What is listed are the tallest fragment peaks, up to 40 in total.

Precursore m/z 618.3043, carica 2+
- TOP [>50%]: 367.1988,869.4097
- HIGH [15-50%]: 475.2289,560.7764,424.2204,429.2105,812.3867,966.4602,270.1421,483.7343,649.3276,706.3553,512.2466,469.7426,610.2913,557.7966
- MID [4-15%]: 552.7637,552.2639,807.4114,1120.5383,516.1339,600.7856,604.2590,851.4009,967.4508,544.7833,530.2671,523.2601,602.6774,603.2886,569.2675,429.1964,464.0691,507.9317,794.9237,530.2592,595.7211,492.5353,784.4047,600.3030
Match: KNGETGPQGPPGP
Probability correct: 99%
Calculated mass: 1234.5942 Da
Precursor error: -0.1 ppm
Backbone bonds with an ion: 7 of 12
Protein match: Collagen alpha-1(III) chain (Col3a1, P08121)
Residues: 609-621
Organism: Mus musculus
Order not fixed by the main ion series: K1-E4, P7-Q8, P11-G12
Explained peaks:
270.1421 → y3
367.1988 → y4
424.2204 → y5
429.2105 → b4
475.2289 → b10-NH3^2
483.7343 → b10^2
512.2466 → b5-H2O
523.2601 → b11-H2O^2
530.2592 → b5
552.2639 → b12-NH3^2
552.7637 → b12-NH3^2 M+1
560.7764 → b12^2
569.2675 → b6-H2O
649.3276 → y7
706.3553 → y8
807.4114 → y9
812.3867 → b8
851.4009 → b9-H2O
869.4097 → b9
966.4602 → b10
1120.5383 → b12

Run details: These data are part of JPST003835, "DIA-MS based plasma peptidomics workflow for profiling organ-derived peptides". Sampled organism(s): Mus musculus. The sample: material: plasma; extract: endogenous peptide extract. Enzyme: none (no digestion step). Spectra from timsTOF HT.